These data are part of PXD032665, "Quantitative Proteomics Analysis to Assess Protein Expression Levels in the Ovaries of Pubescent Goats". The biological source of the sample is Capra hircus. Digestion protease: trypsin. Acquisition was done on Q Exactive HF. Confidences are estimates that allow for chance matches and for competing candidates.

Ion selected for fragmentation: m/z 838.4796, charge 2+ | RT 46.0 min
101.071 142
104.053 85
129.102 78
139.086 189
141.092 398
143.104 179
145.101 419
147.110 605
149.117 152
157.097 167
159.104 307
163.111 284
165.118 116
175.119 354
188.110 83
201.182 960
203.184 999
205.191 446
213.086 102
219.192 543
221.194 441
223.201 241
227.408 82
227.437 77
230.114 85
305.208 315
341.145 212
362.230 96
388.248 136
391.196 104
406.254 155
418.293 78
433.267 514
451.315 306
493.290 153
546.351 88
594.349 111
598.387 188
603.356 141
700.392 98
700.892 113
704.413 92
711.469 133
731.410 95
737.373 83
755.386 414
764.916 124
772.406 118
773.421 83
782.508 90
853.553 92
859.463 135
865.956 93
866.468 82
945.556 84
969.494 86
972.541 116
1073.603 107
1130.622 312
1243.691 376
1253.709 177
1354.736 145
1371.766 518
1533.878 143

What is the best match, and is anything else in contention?
[+304.2054]-QLGTIQQVISER [99%]

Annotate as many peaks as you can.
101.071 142 imm(Q)
104.053 85 n/a
129.102 78 n/a
139.086 189 n/a
141.092 398 n/a
143.104 179 n/a
145.101 419 n/a
147.110 605 n/a
149.117 152 n/a
157.097 167 n/a
159.104 307 n/a
163.111 284 n/a
165.118 116 n/a
175.119 354 y1
188.110 83 n/a
201.182 960 n/a
203.184 999 n/a
205.191 446 n/a
213.086 102 n/a
219.192 543 n/a
221.194 441 n/a
223.201 241 n/a
227.408 82 n/a
227.437 77 n/a
230.114 85 n/a
305.208 315 n/a
341.145 212 n/a
362.230 96 n/a
388.248 136 n/a
391.196 104 y3
406.254 155 n/a
418.293 78 n/a
433.267 514 b1
451.315 306 n/a
493.290 153 n/a
546.351 88 b2
594.349 111 n/a
598.387 188 n/a
603.356 141 y5
700.392 98 n/a
700.892 113 n/a
704.413 92 b4
711.469 133 n/a
731.410 95 y6
737.373 83 n/a
755.386 414 n/a
764.916 124 n/a
772.406 118 n/a
773.421 83 n/a
782.508 90 n/a
853.553 92 n/a
859.463 135 y7
865.956 93 n/a
866.468 82 n/a
945.556 84 b6
969.494 86 n/a
972.541 116 y8
1073.603 107 y9
1130.622 312 y10
1243.691 376 y11
1253.709 177 n/a
1354.736 145 n/a
1371.766 518 n/a
1533.878 143 n/a

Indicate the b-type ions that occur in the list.
b1, b2, b4 and b6.

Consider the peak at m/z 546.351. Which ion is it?
The peak at m/z 546.351 is the ion b2, which here means the first 2 residues (QL), charge 1+.

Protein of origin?
Collagen alpha-3(VI) chain (A0A8C2RV80), residues 1189 to 1200; it is shared, with other genes numbering 9.

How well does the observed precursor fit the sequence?
m/z (calc) = 838.4858; error = -7.4 ppm.